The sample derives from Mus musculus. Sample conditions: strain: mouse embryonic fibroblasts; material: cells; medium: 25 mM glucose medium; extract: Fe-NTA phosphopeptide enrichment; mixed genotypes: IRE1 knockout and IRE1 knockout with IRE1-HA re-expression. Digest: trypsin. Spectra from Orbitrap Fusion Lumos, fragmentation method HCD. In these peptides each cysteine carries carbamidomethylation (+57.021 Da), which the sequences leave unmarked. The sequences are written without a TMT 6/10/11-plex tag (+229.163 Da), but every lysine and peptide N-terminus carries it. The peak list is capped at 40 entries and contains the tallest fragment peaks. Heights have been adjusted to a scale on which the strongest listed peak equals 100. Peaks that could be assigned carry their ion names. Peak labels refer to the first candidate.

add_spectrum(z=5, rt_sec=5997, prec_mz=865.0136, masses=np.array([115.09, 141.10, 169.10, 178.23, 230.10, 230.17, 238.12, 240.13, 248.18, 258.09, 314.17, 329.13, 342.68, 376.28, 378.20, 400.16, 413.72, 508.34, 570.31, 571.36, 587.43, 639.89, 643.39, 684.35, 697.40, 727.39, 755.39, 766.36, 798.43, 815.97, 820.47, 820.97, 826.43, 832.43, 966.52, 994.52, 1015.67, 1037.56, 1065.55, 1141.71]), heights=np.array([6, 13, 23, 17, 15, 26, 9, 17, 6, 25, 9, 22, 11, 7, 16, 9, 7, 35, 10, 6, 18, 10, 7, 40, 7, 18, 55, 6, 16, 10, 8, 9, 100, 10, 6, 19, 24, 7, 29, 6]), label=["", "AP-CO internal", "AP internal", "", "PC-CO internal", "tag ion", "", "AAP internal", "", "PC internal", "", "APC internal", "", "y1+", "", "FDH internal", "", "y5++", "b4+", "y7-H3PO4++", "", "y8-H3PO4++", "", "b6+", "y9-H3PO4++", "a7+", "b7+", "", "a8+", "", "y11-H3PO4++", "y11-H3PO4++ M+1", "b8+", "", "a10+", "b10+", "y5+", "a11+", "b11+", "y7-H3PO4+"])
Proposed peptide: GGPEGGAAPAAPCAAGSGPADTEM(ox)EEVFDHGS(ph)PGKQK, 90%
Molecular formula: C171[13C]12H286N46[15N]3O65PS2; Calculated monoisotopic mass: 4320.0073 Da; Precursor mass error: +5.6 ppm; Explained intensity: 81%; Backbone bonds with an ion: 8 of 36; Taxon: Mus musculus; Order not fixed by the main ion series: G1-E4, P9-A10, P12-S32, P33-Q36